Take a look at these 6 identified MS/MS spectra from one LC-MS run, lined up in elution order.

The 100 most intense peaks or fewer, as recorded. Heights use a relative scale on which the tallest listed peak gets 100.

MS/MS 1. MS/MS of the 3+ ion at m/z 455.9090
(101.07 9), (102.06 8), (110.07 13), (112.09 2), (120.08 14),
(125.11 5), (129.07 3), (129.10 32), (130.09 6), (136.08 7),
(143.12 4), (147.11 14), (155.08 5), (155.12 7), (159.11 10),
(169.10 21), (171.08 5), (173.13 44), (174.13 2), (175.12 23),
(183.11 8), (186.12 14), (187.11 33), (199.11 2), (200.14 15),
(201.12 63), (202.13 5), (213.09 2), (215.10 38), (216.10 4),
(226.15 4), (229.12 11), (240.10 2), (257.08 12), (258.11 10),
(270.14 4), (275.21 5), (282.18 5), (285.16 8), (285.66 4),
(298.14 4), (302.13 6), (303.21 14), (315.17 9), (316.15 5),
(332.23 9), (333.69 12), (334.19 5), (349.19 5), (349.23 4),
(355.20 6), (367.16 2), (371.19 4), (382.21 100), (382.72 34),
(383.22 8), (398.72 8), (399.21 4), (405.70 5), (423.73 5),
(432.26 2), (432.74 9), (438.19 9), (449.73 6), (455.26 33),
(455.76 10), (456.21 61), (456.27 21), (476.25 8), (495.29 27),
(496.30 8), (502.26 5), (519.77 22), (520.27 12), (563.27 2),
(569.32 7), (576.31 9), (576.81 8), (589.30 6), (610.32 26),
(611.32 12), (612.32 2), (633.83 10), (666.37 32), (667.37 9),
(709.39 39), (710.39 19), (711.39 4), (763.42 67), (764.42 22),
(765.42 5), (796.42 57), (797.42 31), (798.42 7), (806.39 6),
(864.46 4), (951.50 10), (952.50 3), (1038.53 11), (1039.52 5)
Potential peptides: {"VDLSSTPPHEKR": 0.99}
Precursor error: +0.3 ppm; Bond coverage: 11 of 11; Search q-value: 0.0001; Source protein: T-complex protein 1 subunit eta (TGGT1_297500, S7UKY6); Organism: Toxoplasma gondii
Fragment ions:
102.06,Imm-E
110.07,Imm-H
112.09,Imm-R-NH3
175.12,y1
187.11,a2
199.11,TP internal
215.10,b2
216.10,b2 13C
229.12,DL internal
285.16,y4^2
285.66,y4^2 13C
298.14,DLS-H2O internal
303.21,y2
316.15,DLS internal
333.69,y5^2
334.19,y5^2 13C
382.21,y6^2
382.72,y6^2 13C
383.22,y6^2 13C2
423.73,y7-H2O^2
432.26,y3
432.74,y7^2
476.25,y8^2
519.77,y9^2
520.27,y9^2 13C
569.32,y4
576.31,y10^2
576.81,y10^2 13C
633.83,y11^2
666.37,y5
667.37,y5 13C
763.42,y6
764.42,y6 13C
765.42,y6 13C2
864.46,y7
951.50,y8
952.50,y8 13C
1038.53,y9
Likely interfering peptide: LSVDYGKK [z=2] - y1 147.11, b2 201.12, y2 275.21, y3 332.23, y4 495.29, y5 610.32, y6 709.39, y7 796.42

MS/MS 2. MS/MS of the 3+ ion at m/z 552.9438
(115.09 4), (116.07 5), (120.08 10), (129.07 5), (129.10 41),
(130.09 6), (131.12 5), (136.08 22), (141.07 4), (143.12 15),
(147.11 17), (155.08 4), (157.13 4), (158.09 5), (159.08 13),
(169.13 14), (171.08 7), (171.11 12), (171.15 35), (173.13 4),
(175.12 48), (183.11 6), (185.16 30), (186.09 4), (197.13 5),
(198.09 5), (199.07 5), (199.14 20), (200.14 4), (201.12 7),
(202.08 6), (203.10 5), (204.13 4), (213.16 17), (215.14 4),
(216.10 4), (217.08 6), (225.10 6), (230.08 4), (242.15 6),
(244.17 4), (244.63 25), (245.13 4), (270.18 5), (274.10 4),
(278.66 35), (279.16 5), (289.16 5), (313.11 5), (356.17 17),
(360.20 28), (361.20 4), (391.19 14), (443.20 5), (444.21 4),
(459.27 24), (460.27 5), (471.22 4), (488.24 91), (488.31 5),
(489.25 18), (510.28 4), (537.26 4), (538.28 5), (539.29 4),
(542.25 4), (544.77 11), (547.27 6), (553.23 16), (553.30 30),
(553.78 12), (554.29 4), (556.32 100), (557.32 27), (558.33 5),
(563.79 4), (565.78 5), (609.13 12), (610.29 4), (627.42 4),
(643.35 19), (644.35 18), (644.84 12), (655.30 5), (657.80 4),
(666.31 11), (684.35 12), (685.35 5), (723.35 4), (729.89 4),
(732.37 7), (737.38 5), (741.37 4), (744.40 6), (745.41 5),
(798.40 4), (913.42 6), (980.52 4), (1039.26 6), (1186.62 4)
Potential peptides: {"AFHSLQGGDTSPVGQR": 0.99}
Precursor error: +4.8 ppm; Bond coverage: 11 of 15; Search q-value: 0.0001; Source protein: ELMO/CED-12 family protein (TGGT1_253000, S7W2A8); Organism: Toxoplasma gondii
Fragment ions:
120.08,Imm-F
158.09,y1-NH3
175.12,y1
230.08,GGD internal
274.10,GDT internal
278.66,y5^2
279.16,y5^2 13C
356.17,b3
360.20,y3
361.20,y3 13C
391.19,b8-NH3^2
443.20,b4
459.27,y4
460.27,y4 13C
538.28,b5-H2O
539.29,y5-NH3
542.25,b11-H2O^2
547.27,parent-NH3^3
556.32,y5
557.32,y5 13C
558.33,y5 13C2
643.35,y6
684.35,b6
685.35,b6 13C
723.35,b7-H2O
741.37,b7
744.40,y7
798.40,b8
913.42,b9

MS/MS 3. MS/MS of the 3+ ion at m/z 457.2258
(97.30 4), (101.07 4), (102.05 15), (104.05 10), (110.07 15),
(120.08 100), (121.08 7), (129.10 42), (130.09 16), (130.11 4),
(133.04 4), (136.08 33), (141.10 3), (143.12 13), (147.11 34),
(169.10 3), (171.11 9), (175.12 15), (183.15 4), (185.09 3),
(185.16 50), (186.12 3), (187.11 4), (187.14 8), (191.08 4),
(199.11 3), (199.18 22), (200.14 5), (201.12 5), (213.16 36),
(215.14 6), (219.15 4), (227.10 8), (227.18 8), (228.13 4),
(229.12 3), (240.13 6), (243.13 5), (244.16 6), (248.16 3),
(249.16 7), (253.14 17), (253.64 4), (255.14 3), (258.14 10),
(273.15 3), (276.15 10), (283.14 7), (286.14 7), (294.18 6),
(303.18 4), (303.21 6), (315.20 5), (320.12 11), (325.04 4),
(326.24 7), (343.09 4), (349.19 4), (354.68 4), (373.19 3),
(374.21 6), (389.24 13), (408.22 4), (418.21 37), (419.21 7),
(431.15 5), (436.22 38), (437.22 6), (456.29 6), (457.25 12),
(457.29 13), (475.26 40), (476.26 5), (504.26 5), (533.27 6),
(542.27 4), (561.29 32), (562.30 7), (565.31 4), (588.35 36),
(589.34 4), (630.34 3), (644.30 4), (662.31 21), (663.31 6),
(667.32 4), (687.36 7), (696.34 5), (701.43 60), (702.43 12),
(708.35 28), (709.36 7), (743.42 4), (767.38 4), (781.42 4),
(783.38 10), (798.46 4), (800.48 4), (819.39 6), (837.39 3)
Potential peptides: {"KGYSPEFGDLEK": 0.99}
Precursor error: -0.4 ppm; Bond coverage: 10 of 11; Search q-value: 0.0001; Source protein: Putative myosin heavy chain (TGGT1_208370, S7UJT6); Organism: Toxoplasma gondii
Fragment ions:
102.05,Imm-E
120.08,Imm-F
121.08,Imm-F 13C
129.10,y1-H2O
130.09,y1-NH3
130.11,y1-H2O 13C
136.08,Imm-Y
147.11,y1
169.10,b2-NH3
186.12,b2
258.14,y2-H2O
276.15,y2
286.14,GDL internal
320.12,FGD internal
349.19,b3
354.68,y6^2
389.24,y3
408.22,a4
418.21,b4-H2O
419.21,b4-H2O 13C
436.22,b4
437.22,b4 13C
504.26,y4
533.27,b5
561.29,y5
644.30,b6-H2O
662.31,b6
663.31,b6 13C
708.35,y6
709.36,y6 13C
819.39,y7-H2O
837.39,y7

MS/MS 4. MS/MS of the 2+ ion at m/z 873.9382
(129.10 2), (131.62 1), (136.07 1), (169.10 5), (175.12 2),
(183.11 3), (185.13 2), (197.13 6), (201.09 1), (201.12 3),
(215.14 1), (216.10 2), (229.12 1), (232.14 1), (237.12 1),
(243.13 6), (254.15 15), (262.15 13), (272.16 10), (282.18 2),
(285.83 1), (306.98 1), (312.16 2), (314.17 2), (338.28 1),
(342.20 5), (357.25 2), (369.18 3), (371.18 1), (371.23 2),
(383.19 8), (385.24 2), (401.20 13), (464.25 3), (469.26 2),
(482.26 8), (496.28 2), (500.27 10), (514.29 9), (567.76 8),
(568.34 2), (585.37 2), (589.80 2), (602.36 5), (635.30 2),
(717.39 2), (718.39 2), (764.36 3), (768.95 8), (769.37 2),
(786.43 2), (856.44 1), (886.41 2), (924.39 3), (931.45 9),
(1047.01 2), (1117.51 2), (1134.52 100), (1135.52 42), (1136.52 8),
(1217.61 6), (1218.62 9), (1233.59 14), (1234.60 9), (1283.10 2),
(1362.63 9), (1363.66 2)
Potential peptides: {"LSALEVPLC[Carbamidomethyl]SSQAESR": 0.99}
Precursor error: +0.0 ppm; Bond coverage: 9 of 15; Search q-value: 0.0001; Source protein: Peptidase, M28 family protein (TGGT1_225850, S7W5H3); Organism: Toxoplasma gondii
Fragment ions:
175.12,y1
183.11,b2-H2O
185.13,AL internal
197.13,VP internal
201.09,AE internal
201.12,b2
215.14,LE-CO internal
216.10,SQ internal
229.12,EV internal
243.13,LE internal
254.15,b3-H2O
262.15,y2
272.16,b3
314.17,ALE internal
342.20,LEV internal
357.25,a4
385.24,b4
401.20,SALE internal
496.28,b5-H2O
514.29,b5
567.76,y10^2
764.36,y7
924.39,y8
1134.52,y10
1135.52,y10 13C
1136.52,y10 13C2
1233.59,y11
1234.60,y11 13C
1362.63,y12

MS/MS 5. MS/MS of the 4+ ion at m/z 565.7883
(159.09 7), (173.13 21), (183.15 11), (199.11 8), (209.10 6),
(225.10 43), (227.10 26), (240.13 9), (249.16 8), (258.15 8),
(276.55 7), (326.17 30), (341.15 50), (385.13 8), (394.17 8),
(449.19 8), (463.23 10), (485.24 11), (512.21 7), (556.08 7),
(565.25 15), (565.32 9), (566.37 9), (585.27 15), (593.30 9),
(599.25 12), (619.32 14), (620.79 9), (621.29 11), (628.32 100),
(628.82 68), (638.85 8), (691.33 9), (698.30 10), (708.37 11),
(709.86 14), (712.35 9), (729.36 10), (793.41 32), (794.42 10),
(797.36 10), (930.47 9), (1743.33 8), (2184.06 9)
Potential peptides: {"NLQEMILYPIDHPEKYEK": 0.90}
Precursor error: -0.2 ppm; Bond coverage: 6 of 17; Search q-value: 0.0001; Source protein: Cell division protein CDC48CY (TGGT1_273090, A0A125YX44); Organism: Toxoplasma gondii
Fragment ions:
258.15,y2-H2O
326.17,PID internal
463.23,PIDH internal
485.24,b4
599.25,b5-NH3
619.32,y10-H2O^2
628.32,y10^2
628.82,y10^2 13C
709.86,y11^2
712.35,b6-NH3
729.36,b6
793.41,y6
930.47,y7

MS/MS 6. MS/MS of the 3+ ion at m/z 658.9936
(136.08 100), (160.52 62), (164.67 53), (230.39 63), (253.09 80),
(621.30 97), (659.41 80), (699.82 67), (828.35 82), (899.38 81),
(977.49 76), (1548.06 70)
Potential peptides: {"HDEFLADAVIDKLDSMR": 0.90}
Precursor error: +3.7 ppm; Bond coverage: 5 of 16; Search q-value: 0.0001; Source protein: Rhoptry neck protein RON1 (TGGT1_310010, S7UT16); Organism: Toxoplasma gondii
Fragment ions:
253.09,b2
621.30,y5
828.35,b7
899.38,b8
977.49,y8

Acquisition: The sample derives from Toxoplasma gondii GT1. Proteins were proteolysed with trypsin. The mass spectrometer was Q Exactive Plus.